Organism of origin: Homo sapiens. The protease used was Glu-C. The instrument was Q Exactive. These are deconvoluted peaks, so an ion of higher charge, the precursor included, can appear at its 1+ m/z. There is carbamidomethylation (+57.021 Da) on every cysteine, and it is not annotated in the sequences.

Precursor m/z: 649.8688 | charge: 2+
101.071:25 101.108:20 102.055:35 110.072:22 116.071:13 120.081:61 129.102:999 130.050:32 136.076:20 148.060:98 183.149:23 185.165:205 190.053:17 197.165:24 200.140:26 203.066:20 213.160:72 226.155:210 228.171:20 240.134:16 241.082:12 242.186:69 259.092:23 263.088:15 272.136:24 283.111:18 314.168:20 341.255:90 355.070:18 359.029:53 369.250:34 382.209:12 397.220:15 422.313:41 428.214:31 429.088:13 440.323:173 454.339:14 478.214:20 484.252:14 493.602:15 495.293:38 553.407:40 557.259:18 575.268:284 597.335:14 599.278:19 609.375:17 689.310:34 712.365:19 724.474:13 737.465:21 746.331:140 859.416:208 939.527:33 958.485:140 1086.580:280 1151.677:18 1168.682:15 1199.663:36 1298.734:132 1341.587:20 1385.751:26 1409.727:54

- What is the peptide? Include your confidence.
  1. VLKVLGNPKSDE (confident)

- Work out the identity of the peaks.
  {"immonium K": 101.108, "immonium E": 102.055, "y1-H2O+": 130.050, "y1+": 148.060, "a2+": 185.165, "internal-SD": 203.066, "b2+": 213.160, "internal-PK": 226.155, "internal-KV": 228.171, "internal-LK": 242.186, "y2+": 263.088, "b3+": 341.255, "internal-LGNP": 382.209, "internal-GNPK": 397.220, "b4-H2O+": 422.313, "internal-PKSD": 428.214, "b4+": 440.323, "internal-LKVL": 454.339, "y4+": 478.214, "b5+": 553.407, "y5-H2O+": 557.259, "y5+": 575.268, "y6+": 689.310, "b7+": 724.474, "y7+": 746.331, "y8+": 859.416, "y9+": 958.485, "y10+": 1086.580, "b11+": 1151.677, "y11+": 1199.663, "precursor+": 1298.734}

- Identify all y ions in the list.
  y1, y2, y4, y5, y6, y7, y8, y9, y10 and y11.

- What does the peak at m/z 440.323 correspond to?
  Assignment for m/z 440.323: b4+, i.e. the first 4 residues (VLKV), charge 1+.

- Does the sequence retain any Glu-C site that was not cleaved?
  It has none.

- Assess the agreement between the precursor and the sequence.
  Using the theoretical m/z of 649.8694, one obtains an error of -0.9 ppm.